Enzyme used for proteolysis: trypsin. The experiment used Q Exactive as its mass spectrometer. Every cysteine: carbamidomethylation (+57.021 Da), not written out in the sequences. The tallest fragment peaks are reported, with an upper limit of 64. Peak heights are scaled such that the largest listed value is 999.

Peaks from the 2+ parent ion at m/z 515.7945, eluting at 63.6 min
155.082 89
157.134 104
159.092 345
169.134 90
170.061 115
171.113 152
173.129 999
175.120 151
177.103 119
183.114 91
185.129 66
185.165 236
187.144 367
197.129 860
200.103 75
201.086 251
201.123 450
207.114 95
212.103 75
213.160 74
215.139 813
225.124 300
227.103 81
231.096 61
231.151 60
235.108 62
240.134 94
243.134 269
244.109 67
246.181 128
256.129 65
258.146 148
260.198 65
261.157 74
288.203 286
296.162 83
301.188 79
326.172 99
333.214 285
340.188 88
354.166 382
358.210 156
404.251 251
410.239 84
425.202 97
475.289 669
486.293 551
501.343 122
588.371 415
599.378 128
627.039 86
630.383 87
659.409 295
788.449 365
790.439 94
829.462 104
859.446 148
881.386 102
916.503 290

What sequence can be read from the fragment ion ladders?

The precursor ion at m/z 515.7945 carries charge 2+, so its neutral mass is 1029.574 Da.

Reading from the C-terminal end, the y series starts at water plus a proton (19.018):
y2 246.181: +227.163 = a gap consistent with K + V
y3 333.214: +87.033 = S
y4 404.251: +71.037 = A
y5 475.289: +71.038 = A
y6 588.371: +113.082 = L/I
y7 659.409: +71.038 = A
y8 788.449: +129.040 = E
MH+ exceeds the last y ion by 242.13, corresponding to a gap consistent with E + L/I, or K + N

These steps get as far as [gap 242.13]EALAAS[gap 227.163], leaving the gaps open. Read L as L or I.

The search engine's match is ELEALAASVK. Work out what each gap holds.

The gap of 242.13 is EL, calculated 242.127.
The gap of 227.163 is VK, calculated 227.163.
Total: 1029.571 Da calculated, 1029.574 Da from the precursor.

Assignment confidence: 99%
Peak annotations: a(2) = 215.14; b(2)-H2O = 225.12; int ASV-H2O = 240.13; b(2) = 243.13; y(2) = 246.18; int ASV = 258.15; y(3) = 333.21; b(3)-H2O = 354.17; y(4) = 404.25; b(4)-H2O = 425.20; y(5) = 475.29; y(6) = 588.37; y(7) = 659.41; y(8) = 788.45